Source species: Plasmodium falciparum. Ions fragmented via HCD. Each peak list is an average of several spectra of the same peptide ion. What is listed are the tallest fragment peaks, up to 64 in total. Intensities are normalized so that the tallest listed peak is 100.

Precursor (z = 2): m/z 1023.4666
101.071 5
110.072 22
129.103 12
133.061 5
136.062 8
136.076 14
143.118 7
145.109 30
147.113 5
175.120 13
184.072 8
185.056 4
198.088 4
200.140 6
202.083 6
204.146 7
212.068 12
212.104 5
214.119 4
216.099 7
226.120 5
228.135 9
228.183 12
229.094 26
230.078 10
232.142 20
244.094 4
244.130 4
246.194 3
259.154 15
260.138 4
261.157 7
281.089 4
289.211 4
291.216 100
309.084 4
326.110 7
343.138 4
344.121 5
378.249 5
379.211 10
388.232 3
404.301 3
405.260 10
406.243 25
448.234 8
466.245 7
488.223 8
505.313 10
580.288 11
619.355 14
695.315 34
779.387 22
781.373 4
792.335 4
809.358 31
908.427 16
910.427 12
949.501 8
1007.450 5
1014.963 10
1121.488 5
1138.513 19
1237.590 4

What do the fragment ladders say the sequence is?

The precursor m/z of 1023.4666 at charge 2+ translates to a neutral mass of 2044.919 Da.

y series read C-terminus first; origin at water plus a proton (19.018):
y1 291.216: +272.198 = K(+144.10)
y2 406.243: +115.027 = D
y3 505.313: +99.070 = V
y4 619.355: +114.042 = N
y? 779.387: +160.032 = perhaps C + G (order unknown)
y? 910.427: +131.040 = M
y? 1138.513: +228.086 = perhaps M + P, or N + N (order unknown)
y? 1237.590: +99.077 = V
Remainder from the last y ion to MH+: 808.34 = an unresolved gap

b ladder (N-terminus first), start = proton (1.007):
b1 232.142: +231.135 = S with the terminal +144.10
b2 379.211: +147.069 = F
b3 466.245: +87.034 = S
b4 580.288: +114.043 = N
b5 695.315: +115.027 = D
b6 809.358: +114.043 = N
b7 908.427: +99.069 = V

The steps fix (itraq4)-SFSNDNV{228.086}M{160.032}NVDK(itraq4), where a mass stands for residues that they leave open.

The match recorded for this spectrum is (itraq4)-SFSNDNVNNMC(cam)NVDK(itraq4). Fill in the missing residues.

Gap 228.086 -> NN (228.086)
Gap 160.032 -> C(cam) (160.031)
The whole peptide comes to 2044.919 Da, against 2044.919 measured.

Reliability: confident, 99%
Peak annotations: 145.109 = tag ion, 184.072 = internal-SN-H2O, 202.083 = internal-SN, 204.146 = a1, 214.119 = internal-NV, 229.094 = internal-NN, 230.078 = internal-ND, 232.142 = b1, 291.216 = y1, 344.121 = internal-NDN, 379.211 = b2, 388.232 = y2-H2O, 406.243 = y2, 448.234 = b3-H2O, 466.245 = b3, 505.313 = y3, 580.288 = b4, 619.355 = y4, 695.315 = b5, 779.387 = y5, 781.373 = a6, 792.335 = b6-NH3, 809.358 = b6, 908.427 = b7, 910.427 = y6, 1007.450 = y7-NH3, 1014.963 = precursor-NH3++, 1121.488 = y8-NH3, 1138.513 = y8, 1237.590 = y9